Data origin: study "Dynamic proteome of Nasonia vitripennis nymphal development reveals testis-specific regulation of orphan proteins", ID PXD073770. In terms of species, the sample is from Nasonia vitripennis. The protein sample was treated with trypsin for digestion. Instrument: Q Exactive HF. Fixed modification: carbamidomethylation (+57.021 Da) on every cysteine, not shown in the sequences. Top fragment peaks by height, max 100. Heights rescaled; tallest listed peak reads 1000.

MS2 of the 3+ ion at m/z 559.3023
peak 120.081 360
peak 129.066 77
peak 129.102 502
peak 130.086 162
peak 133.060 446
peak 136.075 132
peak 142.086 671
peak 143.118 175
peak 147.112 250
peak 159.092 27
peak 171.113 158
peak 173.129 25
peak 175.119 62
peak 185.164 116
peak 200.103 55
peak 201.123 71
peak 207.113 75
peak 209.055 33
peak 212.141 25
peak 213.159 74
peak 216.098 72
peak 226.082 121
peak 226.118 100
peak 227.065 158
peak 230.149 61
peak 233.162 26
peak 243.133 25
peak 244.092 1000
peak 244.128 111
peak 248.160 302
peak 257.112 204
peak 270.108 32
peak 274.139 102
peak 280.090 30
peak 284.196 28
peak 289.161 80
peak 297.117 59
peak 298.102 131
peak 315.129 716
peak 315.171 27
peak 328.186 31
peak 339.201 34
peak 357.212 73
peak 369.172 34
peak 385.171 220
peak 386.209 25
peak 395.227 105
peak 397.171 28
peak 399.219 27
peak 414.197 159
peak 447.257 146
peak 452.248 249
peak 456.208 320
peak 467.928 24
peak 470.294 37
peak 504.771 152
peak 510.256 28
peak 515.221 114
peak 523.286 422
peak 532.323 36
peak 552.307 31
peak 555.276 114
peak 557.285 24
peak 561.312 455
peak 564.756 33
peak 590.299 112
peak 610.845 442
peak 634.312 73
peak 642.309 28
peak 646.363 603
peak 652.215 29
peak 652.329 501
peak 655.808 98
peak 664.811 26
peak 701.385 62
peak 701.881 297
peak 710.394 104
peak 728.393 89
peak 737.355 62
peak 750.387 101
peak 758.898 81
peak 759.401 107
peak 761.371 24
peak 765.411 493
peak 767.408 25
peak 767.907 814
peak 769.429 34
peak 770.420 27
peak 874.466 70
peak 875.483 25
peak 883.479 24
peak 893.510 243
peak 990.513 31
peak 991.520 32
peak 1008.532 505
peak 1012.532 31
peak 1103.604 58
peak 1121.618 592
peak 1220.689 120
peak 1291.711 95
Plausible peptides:
1. [+42.0106]-VDQAVLDKLEAGFTK	almost certain
Formula: C75H122N18O25 | Theoretical neutral mass: 1674.8829 Da | Intensity explained: 81% | Bonds covered: 14 of 14 | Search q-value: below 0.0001
Fragment ions:
147.112,y1
248.160,y2
395.227,y3
452.248,y4
523.286,y5
652.329,y6
765.411,y7
893.510,y8
447.257,y8^2+
1008.532,y9
504.771,y9^2+
1121.618,y10
561.312,y10^2+
1220.689,y11
610.845,y11^2+
1291.711,y12
646.363,y12^2+
710.394,y13^2+
767.907,y14^2+
142.086,b1
257.112,b2
385.171,b3
456.208,b4
555.276,b5
129.102,y1-H2O
130.086,y1-NH3
230.149,y2-H2O
634.312,y6-H2O
1103.604,y10-H2O
552.307,y10-H2O^2+
701.385,y13-H2O^2+
701.881,y13-NH3^2+
758.898,y14-H2O^2+
759.401,y14-NH3^2+
129.066,internal AG
143.118,internal AV-CO
171.113,internal AV
185.164,internal VL-CO
200.103,internal QA
213.159,internal VL
216.098,internal DQ-CO
243.133,internal LE
244.092,internal DQ
244.128,internal DK
284.196,internal AVL
315.129,internal DQA
328.186,internal VLD
357.212,internal LDK
414.197,internal DQAV
470.294,internal LDKL
120.081,imm(F)